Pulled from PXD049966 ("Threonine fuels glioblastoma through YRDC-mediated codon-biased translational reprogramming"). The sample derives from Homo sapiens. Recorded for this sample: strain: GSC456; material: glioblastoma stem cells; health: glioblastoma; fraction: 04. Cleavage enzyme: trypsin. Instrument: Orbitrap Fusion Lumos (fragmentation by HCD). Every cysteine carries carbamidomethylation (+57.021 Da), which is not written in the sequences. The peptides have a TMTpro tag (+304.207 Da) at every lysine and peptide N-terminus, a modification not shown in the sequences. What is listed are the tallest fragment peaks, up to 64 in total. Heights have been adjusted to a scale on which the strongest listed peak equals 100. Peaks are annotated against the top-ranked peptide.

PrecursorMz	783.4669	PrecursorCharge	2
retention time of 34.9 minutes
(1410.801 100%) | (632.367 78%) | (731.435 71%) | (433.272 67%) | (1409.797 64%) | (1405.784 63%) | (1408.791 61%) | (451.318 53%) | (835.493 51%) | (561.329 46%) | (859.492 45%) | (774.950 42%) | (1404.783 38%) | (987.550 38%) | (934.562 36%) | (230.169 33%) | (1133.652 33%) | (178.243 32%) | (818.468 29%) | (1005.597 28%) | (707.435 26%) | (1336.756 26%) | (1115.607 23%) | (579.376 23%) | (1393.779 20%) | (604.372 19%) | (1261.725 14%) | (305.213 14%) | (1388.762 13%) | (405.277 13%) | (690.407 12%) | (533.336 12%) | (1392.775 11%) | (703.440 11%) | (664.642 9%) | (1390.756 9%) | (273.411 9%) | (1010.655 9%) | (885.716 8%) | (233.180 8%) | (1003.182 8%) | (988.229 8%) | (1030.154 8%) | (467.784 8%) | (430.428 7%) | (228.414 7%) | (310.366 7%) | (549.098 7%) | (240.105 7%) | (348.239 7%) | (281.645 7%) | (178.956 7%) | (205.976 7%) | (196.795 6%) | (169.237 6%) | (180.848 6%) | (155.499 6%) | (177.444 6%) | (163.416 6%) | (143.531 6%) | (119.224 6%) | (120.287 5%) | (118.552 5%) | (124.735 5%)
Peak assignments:
cleaved tag	305.213
a1+	405.277
b1+	433.272
y1+	451.318
y5++	467.784
a2+	533.336
b2+	561.329
y2+	579.376
a3+	604.372
b3+	632.367
y3-NH3+	690.407
a4+	703.440
y3+	707.435
b4+	731.435
parent-NH3++	774.950
y4-NH3+	818.468
y4+	835.493
b5+	859.492
y5+	934.562
b6+	987.550
y6+	1005.597
b7+	1115.607
y7+	1133.652
Candidates:
1. QQAVQQQK | secure, 99%
Mods: only the fixed ones
Elemental formula: C55[13C]14H118N16[15N]4O20
Monoisotopic mass: 1564.9182 Da
Precursor error: +0.6 ppm
Intensity explained: 53%
Bond coverage: 7 of 7
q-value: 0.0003
Protein: E1A-binding protein p400 (EP400, Q96L91)
Species: Homo sapiens
Observed mass: 1564.919 Da
Order not shown by the fragments: none